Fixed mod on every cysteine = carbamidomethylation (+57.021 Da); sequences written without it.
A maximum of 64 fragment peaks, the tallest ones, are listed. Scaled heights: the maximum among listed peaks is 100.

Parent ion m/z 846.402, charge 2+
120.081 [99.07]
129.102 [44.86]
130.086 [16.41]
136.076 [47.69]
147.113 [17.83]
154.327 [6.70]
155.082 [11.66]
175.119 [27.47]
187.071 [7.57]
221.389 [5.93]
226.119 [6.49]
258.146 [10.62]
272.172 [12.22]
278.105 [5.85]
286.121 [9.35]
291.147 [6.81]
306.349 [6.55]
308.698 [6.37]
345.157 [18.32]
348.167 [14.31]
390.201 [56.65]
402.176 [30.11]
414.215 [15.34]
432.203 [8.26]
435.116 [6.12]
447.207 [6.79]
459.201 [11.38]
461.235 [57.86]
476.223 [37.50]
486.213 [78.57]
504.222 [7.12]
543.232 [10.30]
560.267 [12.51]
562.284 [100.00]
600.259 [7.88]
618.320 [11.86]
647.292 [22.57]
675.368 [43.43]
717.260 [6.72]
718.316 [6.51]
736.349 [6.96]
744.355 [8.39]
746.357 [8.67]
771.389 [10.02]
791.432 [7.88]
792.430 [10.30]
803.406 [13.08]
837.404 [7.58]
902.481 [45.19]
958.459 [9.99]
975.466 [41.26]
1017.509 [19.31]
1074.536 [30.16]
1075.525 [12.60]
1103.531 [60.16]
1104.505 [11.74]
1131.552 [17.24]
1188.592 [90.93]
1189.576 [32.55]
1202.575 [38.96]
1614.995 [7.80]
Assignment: FGPGMVQQTVSQCPR
Certainty: 0.99
Not ruled out: -
Modifications: only the fixed ones; Elemental formula: C71H114N22O22S2; Monoisotopic mass: 1690.7919 Da; Cleavages seen: 10 of 14; Protein: Chaperone protein DNAJ, putative (Tb09.211.3680, Q38DE1); Residues: 209-223; Stretches of unproven order: F1-G2, P3-M5, Q8-T9
Assignments: Imm-F at 120.081, y9 at 1103.531, y8 at 975.466, y10 at 1202.575, y1 at 175.119, y5 at 647.292, y4 at 560.267, y2 at 272.172, y4-NH3 at 543.232, y8-NH3 at 958.459, int. PGM at 286.121, y6 at 746.357, y13^2 at 744.355, y3 at 432.203, p-H2O^2 at 837.404

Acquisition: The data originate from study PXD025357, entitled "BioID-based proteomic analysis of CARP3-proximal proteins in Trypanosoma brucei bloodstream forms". The origin of the sample is Trypanosoma brucei. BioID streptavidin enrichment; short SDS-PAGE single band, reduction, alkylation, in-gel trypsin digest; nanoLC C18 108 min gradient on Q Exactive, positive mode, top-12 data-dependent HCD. Sample conditions: material: cells; time: bloodstream form. The digesting enzyme was trypsin. The instrument used was Q Exactive. Where isotope peaks gave a fragment's charge, it was converted to its singly charged m/z.